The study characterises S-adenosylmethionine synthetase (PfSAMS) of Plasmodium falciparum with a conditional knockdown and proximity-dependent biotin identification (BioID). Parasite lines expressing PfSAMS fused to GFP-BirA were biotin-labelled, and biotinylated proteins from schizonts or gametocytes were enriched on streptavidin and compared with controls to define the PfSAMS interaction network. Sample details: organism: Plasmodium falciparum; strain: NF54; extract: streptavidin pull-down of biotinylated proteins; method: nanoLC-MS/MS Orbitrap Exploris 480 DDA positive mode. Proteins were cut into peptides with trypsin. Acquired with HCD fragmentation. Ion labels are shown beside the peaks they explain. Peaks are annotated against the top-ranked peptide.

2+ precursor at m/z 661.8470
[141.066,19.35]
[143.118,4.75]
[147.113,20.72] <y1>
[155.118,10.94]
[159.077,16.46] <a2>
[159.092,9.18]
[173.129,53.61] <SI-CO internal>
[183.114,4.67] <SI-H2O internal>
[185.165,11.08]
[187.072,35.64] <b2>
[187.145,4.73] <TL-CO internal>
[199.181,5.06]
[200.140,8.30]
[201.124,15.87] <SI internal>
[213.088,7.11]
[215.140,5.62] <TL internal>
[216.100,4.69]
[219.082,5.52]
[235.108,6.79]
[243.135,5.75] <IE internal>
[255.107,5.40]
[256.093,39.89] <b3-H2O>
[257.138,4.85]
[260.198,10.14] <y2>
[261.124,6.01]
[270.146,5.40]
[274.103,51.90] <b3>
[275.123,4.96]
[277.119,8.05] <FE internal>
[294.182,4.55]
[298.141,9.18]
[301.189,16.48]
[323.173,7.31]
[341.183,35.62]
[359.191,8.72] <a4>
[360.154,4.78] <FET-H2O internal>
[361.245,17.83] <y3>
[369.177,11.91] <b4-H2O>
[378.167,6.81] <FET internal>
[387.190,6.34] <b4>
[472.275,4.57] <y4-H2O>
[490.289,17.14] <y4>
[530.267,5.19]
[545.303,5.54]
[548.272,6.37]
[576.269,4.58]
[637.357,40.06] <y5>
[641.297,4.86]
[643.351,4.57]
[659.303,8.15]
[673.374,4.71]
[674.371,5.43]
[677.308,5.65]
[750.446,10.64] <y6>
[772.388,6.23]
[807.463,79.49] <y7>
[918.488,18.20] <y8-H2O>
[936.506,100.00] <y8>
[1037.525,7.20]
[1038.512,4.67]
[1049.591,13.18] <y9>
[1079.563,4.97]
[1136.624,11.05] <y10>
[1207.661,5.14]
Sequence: ADSIEGIFETLK 0.99
Chemical formula: C59H95N13O21; Explained intensity: 69%; Bond coverage: 10 of 11; Neutral mass: 1321.679 Da; Order not fixed by the main ion series: A1-D2